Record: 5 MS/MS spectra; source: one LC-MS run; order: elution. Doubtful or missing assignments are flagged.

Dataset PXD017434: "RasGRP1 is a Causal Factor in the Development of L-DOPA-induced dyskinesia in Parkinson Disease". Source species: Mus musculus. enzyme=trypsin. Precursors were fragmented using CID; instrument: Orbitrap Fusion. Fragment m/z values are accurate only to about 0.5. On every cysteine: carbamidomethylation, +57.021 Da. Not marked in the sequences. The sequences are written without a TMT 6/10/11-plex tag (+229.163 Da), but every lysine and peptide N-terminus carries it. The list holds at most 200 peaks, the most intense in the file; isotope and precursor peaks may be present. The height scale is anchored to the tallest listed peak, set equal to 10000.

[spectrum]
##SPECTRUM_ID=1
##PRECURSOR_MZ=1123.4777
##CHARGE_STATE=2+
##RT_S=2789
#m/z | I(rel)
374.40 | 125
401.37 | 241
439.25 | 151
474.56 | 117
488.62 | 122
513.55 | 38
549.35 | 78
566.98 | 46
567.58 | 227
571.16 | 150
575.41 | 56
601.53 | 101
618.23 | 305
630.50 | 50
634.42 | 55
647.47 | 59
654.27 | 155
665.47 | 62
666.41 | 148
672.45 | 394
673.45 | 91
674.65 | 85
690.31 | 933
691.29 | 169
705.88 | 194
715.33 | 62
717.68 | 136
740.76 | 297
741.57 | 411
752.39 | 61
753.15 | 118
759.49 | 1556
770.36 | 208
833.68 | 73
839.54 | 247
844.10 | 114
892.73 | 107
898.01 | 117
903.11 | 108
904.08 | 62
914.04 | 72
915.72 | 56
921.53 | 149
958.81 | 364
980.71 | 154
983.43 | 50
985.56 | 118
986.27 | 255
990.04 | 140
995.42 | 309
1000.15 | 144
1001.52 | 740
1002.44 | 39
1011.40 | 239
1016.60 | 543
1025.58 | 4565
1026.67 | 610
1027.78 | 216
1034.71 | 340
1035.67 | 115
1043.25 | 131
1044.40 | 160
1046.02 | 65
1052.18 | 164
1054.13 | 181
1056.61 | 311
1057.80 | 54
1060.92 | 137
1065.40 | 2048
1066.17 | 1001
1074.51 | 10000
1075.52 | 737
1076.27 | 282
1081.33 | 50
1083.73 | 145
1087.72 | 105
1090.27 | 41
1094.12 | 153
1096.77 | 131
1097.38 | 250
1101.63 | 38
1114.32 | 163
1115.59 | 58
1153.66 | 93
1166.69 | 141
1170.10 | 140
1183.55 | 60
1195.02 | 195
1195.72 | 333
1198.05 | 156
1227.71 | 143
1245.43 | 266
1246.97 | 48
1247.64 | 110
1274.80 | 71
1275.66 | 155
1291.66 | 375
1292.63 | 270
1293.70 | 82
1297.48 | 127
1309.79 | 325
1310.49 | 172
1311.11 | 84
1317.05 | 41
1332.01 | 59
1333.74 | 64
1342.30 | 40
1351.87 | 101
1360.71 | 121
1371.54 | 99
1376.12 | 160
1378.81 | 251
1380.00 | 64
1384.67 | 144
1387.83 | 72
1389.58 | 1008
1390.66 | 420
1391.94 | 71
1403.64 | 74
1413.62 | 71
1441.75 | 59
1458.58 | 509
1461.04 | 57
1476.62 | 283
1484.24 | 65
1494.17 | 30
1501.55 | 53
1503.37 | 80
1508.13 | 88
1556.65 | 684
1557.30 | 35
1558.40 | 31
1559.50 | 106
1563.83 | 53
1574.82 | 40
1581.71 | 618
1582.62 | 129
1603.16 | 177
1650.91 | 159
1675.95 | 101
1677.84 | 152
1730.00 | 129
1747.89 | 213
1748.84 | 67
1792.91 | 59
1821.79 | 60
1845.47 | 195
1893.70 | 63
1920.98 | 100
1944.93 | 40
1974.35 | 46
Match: GSNSDS[+79.9663]PPGHPAPAPS[+79.9663]PER 95%
Mass error: +0.2 ppm | Source protein: Ankyrin repeat domain-containing protein 63 (Ankrd63, A2ARS0)
Marked peaks:
401.37,y(3)
672.45,b(5)-18
673.45,b(5)-18+i
690.31,b(5)
691.29,b(5)+i
759.49,b(6)-98
1001.52,y(9)
1002.44,y(9)+i
1074.51,precursor-98(2+)
1245.43,b(10)
1291.66,y(13)-98
1389.58,y(13)
1390.66,y(13)+i
1458.58,y(14)-98
1556.65,y(14)
1581.71,b(14)
1582.62,b(14)+i
1747.89,b(16)-98
1748.84,b(16)-98+i

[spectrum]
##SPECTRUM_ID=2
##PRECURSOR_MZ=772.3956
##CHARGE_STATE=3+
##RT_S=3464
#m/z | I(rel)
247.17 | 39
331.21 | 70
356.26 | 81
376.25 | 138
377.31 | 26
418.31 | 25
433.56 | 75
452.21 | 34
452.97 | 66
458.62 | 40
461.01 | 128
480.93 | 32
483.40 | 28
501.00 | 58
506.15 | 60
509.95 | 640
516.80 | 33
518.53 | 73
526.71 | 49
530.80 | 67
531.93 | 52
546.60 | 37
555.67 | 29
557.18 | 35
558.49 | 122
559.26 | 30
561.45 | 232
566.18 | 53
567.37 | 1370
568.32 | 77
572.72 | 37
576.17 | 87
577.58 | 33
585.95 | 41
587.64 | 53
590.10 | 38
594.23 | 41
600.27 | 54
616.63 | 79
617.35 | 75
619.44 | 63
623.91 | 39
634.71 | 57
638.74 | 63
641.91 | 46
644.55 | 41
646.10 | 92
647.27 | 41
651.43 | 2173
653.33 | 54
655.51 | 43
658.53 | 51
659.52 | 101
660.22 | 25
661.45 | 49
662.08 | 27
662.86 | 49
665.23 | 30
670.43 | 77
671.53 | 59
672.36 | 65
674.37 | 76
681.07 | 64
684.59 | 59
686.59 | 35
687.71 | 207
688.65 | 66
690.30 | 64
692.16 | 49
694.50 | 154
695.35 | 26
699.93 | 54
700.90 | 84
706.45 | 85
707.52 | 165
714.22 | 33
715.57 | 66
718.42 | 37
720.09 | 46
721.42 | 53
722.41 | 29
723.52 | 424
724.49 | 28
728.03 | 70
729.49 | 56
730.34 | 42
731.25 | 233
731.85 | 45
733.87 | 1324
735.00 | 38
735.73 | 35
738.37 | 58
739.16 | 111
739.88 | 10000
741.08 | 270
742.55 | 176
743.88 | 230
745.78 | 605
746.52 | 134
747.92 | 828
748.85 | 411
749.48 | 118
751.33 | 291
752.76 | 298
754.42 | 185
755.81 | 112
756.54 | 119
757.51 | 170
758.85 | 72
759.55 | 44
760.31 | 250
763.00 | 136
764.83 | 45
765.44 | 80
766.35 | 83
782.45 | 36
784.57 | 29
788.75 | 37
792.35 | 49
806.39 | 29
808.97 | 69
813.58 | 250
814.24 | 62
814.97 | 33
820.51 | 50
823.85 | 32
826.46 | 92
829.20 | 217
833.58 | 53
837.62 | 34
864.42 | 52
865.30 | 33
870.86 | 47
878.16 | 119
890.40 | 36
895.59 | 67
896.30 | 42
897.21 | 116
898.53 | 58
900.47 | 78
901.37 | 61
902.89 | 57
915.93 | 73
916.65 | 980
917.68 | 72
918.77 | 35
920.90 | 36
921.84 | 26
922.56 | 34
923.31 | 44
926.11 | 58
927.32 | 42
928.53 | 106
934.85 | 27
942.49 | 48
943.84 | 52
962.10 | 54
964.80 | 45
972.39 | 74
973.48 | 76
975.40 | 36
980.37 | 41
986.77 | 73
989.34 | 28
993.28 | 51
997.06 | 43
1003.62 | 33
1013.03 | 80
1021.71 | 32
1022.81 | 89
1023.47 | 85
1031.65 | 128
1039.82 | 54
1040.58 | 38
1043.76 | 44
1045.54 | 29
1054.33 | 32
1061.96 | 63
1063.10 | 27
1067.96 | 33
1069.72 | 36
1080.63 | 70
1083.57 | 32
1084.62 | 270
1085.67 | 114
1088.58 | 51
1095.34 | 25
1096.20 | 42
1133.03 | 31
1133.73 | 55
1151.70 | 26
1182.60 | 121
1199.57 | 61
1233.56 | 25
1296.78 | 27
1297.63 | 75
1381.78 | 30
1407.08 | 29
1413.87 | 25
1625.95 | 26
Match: TSGAKDDVS[+79.9663]PEEQGK 99%
Mass error: -0.5 ppm | Source protein: Paralemmin-3 (Palm3, A2TJV2)
Marked peaks:
509.95,b(6)(2+)
561.45,y(3)
567.37,b(7)(2+)
651.43,b(9)-98(2+)
739.88,precursor-98(3+)
813.58,b(11)(2+)
829.20,b(12)-98(2+)
916.65,y(6)
917.68,y(6)+i
1084.62,y(8)-98
1085.67,y(8)-98+i

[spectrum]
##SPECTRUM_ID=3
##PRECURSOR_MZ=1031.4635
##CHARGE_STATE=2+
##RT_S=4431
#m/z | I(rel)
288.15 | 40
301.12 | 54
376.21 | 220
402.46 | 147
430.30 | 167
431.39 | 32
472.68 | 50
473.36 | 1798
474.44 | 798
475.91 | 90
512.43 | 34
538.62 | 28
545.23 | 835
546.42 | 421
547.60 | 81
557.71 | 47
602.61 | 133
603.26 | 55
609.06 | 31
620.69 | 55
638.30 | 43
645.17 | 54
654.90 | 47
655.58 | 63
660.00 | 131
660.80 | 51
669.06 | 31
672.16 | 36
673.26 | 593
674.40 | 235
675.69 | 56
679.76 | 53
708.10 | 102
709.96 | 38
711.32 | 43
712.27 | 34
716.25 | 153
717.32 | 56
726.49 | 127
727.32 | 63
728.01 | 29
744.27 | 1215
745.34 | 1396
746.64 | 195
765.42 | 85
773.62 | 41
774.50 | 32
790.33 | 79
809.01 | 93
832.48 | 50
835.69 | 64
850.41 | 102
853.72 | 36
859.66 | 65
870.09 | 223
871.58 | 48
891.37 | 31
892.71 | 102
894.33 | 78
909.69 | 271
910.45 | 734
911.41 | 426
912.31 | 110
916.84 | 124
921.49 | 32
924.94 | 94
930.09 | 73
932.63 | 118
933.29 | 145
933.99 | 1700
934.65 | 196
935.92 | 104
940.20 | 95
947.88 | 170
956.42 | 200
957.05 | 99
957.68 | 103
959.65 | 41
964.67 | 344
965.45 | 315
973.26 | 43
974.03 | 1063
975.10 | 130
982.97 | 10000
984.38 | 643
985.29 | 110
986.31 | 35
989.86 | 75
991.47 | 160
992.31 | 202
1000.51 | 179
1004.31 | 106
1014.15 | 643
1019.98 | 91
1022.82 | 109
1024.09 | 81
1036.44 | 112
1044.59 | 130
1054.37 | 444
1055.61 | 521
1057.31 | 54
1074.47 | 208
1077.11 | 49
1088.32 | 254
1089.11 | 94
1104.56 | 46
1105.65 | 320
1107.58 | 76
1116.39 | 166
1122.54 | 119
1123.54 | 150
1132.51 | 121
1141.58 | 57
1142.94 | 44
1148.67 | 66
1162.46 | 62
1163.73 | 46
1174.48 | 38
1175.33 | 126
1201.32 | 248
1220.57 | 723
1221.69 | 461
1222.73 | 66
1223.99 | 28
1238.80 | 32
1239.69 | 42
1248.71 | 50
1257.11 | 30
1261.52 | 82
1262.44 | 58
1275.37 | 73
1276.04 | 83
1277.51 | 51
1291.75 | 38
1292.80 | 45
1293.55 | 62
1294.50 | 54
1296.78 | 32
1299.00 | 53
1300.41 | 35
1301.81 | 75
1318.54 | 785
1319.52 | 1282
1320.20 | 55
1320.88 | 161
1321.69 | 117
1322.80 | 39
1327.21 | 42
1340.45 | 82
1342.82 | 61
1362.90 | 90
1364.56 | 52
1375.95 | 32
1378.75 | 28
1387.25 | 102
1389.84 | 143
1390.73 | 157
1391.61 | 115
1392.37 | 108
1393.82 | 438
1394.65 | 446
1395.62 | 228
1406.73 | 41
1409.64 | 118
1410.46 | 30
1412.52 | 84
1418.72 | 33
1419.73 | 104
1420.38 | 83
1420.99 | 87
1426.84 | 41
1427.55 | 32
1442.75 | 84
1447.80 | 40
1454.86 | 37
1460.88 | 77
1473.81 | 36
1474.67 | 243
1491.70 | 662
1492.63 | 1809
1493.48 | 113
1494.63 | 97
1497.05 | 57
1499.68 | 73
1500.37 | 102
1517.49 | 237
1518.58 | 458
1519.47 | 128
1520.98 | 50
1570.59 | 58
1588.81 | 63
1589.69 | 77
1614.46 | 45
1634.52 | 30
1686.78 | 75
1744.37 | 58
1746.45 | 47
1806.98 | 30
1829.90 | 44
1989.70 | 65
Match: AEDGAAPS[+79.9663]PSSET[+79.9663]PK 70%; alternatively AEDGAAPS[+79.9663]PSS[+79.9663]ETPK 20%; alternatively AEDGAAPS[+79.9663]PS[+79.9663]SETPK 5%
Source protein: Myristoylated alanine-rich C-kinase substrate (Marcks, P26645)
Marked peaks under the best match:
376.21,y(1)
473.36,y(2)
545.23,b(3)
673.26,b(5)
674.40,b(5)+i
744.27,b(6)
910.45,b(8)-98
911.41,b(8)-98+i
956.42,y(7)-98
982.97,precursor-98(2+)
1054.37,y(7)
1105.65,b(9)
1220.57,y(9)-98
1221.69,y(9)-98+i
1318.54,y(9)
1491.70,b(13)-98
1517.49,y(12)

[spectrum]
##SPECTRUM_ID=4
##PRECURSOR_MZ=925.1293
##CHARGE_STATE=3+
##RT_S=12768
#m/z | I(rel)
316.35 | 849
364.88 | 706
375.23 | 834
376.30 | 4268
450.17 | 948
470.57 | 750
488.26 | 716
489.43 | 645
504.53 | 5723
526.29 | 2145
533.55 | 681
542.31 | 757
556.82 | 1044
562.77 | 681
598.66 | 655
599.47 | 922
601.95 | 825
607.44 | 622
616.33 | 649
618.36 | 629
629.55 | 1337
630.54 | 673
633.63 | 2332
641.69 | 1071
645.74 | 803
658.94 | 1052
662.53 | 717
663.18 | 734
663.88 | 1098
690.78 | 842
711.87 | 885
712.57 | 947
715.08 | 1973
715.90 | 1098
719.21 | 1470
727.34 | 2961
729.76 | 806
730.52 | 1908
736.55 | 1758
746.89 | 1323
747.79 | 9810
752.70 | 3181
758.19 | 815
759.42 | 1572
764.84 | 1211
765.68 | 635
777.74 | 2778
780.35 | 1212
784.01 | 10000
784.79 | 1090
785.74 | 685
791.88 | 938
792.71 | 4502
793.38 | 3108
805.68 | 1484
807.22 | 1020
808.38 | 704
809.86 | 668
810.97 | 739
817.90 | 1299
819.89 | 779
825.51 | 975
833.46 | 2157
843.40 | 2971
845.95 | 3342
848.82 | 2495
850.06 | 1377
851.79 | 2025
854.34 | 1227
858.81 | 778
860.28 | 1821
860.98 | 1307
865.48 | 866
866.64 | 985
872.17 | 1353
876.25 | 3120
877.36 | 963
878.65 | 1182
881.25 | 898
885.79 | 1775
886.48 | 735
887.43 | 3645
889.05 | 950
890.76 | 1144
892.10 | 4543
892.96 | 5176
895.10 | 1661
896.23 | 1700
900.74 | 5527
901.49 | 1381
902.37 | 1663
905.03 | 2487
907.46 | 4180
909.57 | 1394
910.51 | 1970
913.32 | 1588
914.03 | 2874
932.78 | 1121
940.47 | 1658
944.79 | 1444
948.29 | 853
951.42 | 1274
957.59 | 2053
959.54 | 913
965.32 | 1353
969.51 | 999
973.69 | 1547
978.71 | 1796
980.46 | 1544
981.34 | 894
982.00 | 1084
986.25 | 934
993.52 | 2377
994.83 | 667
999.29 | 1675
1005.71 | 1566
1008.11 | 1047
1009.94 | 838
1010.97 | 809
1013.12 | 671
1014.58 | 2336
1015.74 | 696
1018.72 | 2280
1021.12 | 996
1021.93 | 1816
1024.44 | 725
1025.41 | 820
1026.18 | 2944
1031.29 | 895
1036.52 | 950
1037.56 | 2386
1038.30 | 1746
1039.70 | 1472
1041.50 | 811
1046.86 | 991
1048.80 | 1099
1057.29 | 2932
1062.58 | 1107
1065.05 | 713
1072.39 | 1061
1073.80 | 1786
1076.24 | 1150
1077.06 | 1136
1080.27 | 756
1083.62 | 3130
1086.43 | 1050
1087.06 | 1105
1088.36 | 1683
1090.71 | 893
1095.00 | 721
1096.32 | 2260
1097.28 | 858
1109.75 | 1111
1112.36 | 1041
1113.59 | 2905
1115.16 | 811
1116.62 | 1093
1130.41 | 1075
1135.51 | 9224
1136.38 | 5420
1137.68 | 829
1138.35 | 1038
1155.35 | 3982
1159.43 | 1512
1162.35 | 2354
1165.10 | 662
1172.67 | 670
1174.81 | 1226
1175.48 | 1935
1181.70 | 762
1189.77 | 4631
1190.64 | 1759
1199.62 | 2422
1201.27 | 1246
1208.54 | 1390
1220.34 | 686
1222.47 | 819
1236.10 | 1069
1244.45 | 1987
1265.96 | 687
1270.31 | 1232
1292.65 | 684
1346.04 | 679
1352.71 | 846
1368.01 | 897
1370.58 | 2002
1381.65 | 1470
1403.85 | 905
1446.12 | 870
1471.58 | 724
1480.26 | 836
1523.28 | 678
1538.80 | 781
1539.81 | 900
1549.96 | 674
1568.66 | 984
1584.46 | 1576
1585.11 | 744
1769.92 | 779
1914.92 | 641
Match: AAQS[+79.9663]LDEMSQTITDLLNEQK 80%; alternatively AAQSLDEMS[+79.9663]QTITDLLNEQK 15%; alternatively AAQSLDEMSQT[+79.9663]ITDLLNEQK 5%
Source protein: RB1-inducible coiled-coil protein 1 (Rb1cc1, Q9ESK9)
Marked peaks under the best match:
376.30,y(1)
504.53,y(2)
633.63,y(3)
736.55,b(11)(2+)
747.79,y(4)
780.35,b(5)
784.01,b(12)-18(2+)
792.71,b(12)(2+)
892.10,b(14)-18(2+)
892.96,precursor-98(3+)
900.74,b(14)(2+)
957.59,b(15)(2+)
965.32,b(16)-98(2+)
973.69,y(6)
1024.44,b(7)
1135.51,b(18)(2+)
1137.68,y(17)(2+) or b(8)-18
1155.35,b(8)
1172.67,y(8)-17
1189.77,y(8)
1190.64,y(8)+i
1199.62,b(19)(2+)
1370.58,b(10)
1403.85,y(10)
1471.58,b(11)

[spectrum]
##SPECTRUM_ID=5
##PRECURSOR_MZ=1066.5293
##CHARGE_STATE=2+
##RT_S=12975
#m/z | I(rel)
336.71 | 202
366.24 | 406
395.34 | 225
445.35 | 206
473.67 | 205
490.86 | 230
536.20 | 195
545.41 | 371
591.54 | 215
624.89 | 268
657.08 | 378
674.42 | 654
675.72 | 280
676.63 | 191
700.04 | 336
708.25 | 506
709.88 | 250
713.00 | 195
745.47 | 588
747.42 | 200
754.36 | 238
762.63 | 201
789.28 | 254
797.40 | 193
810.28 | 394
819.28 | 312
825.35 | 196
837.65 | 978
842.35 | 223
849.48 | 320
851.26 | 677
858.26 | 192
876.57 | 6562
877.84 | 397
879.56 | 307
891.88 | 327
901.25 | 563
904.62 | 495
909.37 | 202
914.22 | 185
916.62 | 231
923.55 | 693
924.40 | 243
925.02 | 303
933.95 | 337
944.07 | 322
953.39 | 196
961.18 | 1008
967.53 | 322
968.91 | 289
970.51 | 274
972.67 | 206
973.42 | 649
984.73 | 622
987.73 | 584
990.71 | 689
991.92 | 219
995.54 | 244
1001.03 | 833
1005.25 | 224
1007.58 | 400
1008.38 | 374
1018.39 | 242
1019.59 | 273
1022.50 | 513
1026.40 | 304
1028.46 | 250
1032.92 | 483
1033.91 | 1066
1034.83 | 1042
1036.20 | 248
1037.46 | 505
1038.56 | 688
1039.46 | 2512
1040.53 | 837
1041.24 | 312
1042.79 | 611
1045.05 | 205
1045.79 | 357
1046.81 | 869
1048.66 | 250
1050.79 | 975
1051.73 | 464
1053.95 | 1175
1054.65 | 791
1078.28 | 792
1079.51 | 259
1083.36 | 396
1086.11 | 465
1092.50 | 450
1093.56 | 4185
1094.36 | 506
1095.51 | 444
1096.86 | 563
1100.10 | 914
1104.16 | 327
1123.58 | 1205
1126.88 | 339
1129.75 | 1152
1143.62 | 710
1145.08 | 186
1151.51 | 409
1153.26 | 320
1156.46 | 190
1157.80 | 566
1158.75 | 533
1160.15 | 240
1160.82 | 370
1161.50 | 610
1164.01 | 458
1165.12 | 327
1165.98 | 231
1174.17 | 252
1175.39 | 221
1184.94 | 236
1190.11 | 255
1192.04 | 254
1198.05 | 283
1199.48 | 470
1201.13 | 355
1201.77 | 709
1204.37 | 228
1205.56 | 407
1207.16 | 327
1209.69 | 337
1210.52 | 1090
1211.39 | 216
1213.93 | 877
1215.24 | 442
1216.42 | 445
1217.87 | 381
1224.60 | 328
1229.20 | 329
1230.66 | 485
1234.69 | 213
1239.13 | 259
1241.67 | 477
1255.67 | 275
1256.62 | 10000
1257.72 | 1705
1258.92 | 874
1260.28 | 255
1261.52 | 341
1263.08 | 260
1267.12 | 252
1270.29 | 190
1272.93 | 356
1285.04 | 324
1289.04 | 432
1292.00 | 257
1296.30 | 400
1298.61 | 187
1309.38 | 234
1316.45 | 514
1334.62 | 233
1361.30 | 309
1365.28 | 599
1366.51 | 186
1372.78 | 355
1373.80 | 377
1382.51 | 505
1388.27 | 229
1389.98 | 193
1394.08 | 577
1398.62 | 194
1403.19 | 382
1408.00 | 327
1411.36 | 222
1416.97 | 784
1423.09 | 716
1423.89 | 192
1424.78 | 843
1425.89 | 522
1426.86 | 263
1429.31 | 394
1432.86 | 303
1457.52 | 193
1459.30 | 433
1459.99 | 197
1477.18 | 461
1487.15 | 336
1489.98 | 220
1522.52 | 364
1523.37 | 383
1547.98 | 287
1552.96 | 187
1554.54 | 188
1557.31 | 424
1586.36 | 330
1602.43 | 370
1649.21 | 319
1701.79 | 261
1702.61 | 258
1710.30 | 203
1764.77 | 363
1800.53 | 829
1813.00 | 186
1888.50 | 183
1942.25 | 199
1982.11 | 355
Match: LDS[+79.9663]GQLGLYPANYVEAI 90%
Mass error: -0.0 ppm | Source protein: Protein kinase C and casein kinase substrate in neurons protein 1 (Pacsin1, Q61644)
Marked peaks:
708.25,y(6)
810.28,b(5)
825.35,b(6)-98
876.57,y(8)
923.55,b(6)
924.40,b(6)+i
995.54,b(8)-98
1039.46,y(9)
1040.53,y(9)+i
1093.56,b(8)
1209.69,y(11)
1255.67,b(10)-98
1256.62,b(9)
1257.72,b(9)+i
1424.78,b(11)
1425.89,b(11)+i
1701.79,b(13)
1702.61,b(13)+i